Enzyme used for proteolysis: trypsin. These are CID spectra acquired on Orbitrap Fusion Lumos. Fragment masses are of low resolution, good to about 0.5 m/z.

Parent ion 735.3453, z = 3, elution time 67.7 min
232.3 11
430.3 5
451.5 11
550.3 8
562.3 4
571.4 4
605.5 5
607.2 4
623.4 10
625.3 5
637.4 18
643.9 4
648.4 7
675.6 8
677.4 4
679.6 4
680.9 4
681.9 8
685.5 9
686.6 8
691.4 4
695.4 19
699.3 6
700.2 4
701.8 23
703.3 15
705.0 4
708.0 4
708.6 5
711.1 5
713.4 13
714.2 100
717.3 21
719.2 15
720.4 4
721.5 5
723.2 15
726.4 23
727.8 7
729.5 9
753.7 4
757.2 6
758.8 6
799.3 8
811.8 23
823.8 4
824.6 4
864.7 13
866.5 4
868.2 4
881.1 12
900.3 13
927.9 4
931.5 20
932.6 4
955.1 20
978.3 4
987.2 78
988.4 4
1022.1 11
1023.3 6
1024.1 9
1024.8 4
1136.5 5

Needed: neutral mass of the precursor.
From (m/z − 1.00728) × 3 we get 2203.014 Da.

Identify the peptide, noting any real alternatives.
[TMTpro]-FTC[Carbamidomethyl]EM[Oxidation]FHPNIYPDGR (0.99)

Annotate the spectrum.
b13^2 987.2
y8 931.5
b3-H2O 695.4
b7^2 637.4
b3 713.4
b11^2 881.1
y2 232.3
precursor-H2O^3 729.5
a3 685.5
y11^2 681.9
b10^2 799.3
b6 1136.5
y8 13C 932.6
y5 607.2